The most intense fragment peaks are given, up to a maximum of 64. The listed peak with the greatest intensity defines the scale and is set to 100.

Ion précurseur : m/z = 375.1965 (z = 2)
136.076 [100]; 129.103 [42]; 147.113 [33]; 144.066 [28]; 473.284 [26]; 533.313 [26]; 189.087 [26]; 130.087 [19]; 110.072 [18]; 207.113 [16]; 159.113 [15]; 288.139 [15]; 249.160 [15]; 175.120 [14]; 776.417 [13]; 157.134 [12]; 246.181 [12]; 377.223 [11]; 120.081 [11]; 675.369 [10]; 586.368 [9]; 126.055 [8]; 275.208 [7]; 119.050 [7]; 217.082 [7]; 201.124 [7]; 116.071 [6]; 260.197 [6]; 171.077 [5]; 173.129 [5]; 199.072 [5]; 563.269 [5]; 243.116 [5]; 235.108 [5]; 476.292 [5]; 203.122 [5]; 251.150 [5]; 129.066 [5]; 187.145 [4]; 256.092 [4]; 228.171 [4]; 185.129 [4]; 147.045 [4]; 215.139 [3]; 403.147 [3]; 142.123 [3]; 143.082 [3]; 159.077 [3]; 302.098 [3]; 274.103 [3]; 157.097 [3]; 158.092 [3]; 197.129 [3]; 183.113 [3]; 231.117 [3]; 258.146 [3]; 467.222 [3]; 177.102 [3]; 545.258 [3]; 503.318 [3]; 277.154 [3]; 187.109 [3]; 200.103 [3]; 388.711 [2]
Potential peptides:
* DTGVMVK (secure, 99%)
PTMs: none; Molecular formula: C31H56N8O11S; Theoretical neutral mass: 748.3789 Da; Intensity explained: 33%; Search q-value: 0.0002; Source protein: Polyribonucleotide nucleotidyltransferase 1, mitochondrial (PNPT1, Q8TCS8); Protein's organism: Homo sapiens
Peaks accounted for:
136.076 [100] (n/a); 129.103 [42] (y1-H2O); 147.113 [33] (y1); 144.066 [28] (n/a); 473.284 [26] (n/a); 533.313 [26] (y5); 189.087 [26] (a2); 130.087 [19] (y1-NH3); 110.072 [18] (n/a); 207.113 [16] (n/a); 159.113 [15] (n/a); 288.139 [15] (int GVM); 249.160 [15] (n/a); 175.120 [14] (n/a); 776.417 [13] (n/a); 157.134 [12] (n/a); 246.181 [12] (y2); 377.223 [11] (y3); 120.081 [11] (n/a); 675.369 [10] (n/a); 586.368 [9] (n/a); 126.055 [8] (n/a); 275.208 [7] (n/a); 119.050 [7] (n/a); 217.082 [7] (b2); 201.124 [7] (n/a); 116.071 [6] (n/a); 260.197 [6] (n/a); 171.077 [5] (n/a); 173.129 [5] (n/a); 199.072 [5] (b2-H2O); 563.269 [5] (n/a); 243.116 [5] (n/a); 235.108 [5] (n/a); 476.292 [5] (y4); 203.122 [5] (n/a); 251.150 [5] (n/a); 129.066 [5] (n/a); 187.145 [4] (n/a); 256.092 [4] (b3-H2O); 228.171 [4] (y2-H2O); 185.129 [4] (n/a); 147.045 [4] (n/a); 215.139 [3] (n/a); 403.147 [3] (n/a); 142.123 [3] (n/a); 143.082 [3] (n/a); 159.077 [3] (n/a); 302.098 [3] (n/a); 274.103 [3] (b3); 157.097 [3] (n/a); 158.092 [3] (n/a); 197.129 [3] (n/a); 183.113 [3] (n/a); 231.117 [3] (n/a); 258.146 [3] (int TGV); 467.222 [3] (n/a); 177.102 [3] (n/a); 545.258 [3] (n/a); 503.318 [3] (n/a); 277.154 [3] (n/a); 187.109 [3] (n/a); 200.103 [3] (n/a); 388.711 [2] (n/a)

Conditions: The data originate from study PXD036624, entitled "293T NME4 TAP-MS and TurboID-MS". The sample analysed here came from Homo sapiens. Enzyme used for proteolysis: trypsin. Spectra from Q Exactive HF, fragmentation method HCD.